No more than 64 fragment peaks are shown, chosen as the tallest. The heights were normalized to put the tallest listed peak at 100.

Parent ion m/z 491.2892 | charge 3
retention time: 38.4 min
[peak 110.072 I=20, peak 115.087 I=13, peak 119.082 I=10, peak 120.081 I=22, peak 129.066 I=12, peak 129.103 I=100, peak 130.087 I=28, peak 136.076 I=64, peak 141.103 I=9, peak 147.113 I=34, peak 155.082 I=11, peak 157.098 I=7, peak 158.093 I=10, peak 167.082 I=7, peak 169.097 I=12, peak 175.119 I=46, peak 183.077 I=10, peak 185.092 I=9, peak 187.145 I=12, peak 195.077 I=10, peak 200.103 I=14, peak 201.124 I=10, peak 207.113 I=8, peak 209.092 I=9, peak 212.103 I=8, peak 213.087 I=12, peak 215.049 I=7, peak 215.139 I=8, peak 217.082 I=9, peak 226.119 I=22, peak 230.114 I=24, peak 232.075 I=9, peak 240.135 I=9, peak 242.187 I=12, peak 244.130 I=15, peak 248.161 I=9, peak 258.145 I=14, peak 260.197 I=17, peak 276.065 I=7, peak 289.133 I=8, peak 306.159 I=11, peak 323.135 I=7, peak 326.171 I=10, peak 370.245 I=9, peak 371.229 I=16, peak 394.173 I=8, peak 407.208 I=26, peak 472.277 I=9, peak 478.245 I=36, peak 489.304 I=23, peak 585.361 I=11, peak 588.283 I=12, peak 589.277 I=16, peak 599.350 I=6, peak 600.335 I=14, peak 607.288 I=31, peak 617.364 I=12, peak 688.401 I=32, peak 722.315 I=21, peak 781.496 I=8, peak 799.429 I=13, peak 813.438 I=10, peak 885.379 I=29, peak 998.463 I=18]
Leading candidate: LKETLAQAQTQLK
Confidence: firm, 99%
Mods: none | Chemical formula: C64H114N18O21 | Share of listed intensity explained: 32% | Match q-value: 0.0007 | Protein: Tektin-1 (Tekt1, Q9DAJ2) | Position in protein: 351-363 | Taxon: Mus musculus | Order not fixed by the main ion series: L1-K2, A6-Q7, T10-Q11
Annotation:
129.10 y1-H2O
147.11 y1
688.40 y6
130.09 y1-NH3
489.30 y4
260.20 y2
371.23 b3
600.34 y5-NH3
799.43 y7-NH3
617.36 y5
242.19 b2
585.36 b5
472.28 b4
370.25 y3-H2O
599.35 y5-H2O
Looks chimeric with: AC[Carbamidomethyl]DKLYDEATMR (3+, m/z 491.56): y1 175.12, b2 232.08, y2 306.16, y3 407.21, y4 478.25, b5 588.28, y5 607.29, y6 722.32, y7 885.38, y8 998.46

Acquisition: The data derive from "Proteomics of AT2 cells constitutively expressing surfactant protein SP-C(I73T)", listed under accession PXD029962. The sample was taken from Mus musculus. Conditions of this sample: strain: C57BL/6J; material: isolated lung alveolar type 2 cells; genotype: wild type (WT/CreERT). The protease used was trypsin. Recorded with HCD fragmentation (instrument: Q Exactive HF).